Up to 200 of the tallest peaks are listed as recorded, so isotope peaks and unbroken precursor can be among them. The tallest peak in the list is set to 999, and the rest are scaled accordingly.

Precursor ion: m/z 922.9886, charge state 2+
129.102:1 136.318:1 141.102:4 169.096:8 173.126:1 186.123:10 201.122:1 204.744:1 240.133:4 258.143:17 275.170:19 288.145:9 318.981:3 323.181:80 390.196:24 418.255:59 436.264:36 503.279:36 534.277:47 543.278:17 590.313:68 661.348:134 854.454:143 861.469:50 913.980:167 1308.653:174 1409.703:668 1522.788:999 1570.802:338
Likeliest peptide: HK[+57.0215]ITSTTSATVASLDQK - more likely than not, 65% or [+57.0215]-HKITSTTSATVASLDQK - less likely, 5% or H[+57.0215]KITSTTSATVASLDQK - less likely, 5%
Localization is not certain.
Precursor neutral mass: 1843.963 Da
Peak identities, taking the likeliest candidate: y15 at 1522.79, y14 at 1409.70, b15 at 1570.80, y13 at 1308.65, p-H2O++ at 913.98, y16++ at 854.45, y6 at 661.35, b2 at 323.18, y5 at 590.31, b3-H2O at 418.26, y8 at 861.47, b10-H2O++ at 534.28, y4 at 503.28, b3 at 436.26, y3 at 390.20, y2 at 275.17, y2-NH3 at 258.14, b10++ at 543.28, int(TV) at 201.12, y1-H2O at 129.10, int(TV-CO) at 173.13

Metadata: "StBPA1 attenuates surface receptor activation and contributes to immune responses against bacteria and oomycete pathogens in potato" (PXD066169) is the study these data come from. The biological source of the sample is Solanum tuberosum. Sample details: material: recombinant protein (GST-StBPA) in vitro kinase reaction; treatment: MBP-StBAK1 kinase domain. The peptides result from digestion with trypsin. Recorded on Q Exactive.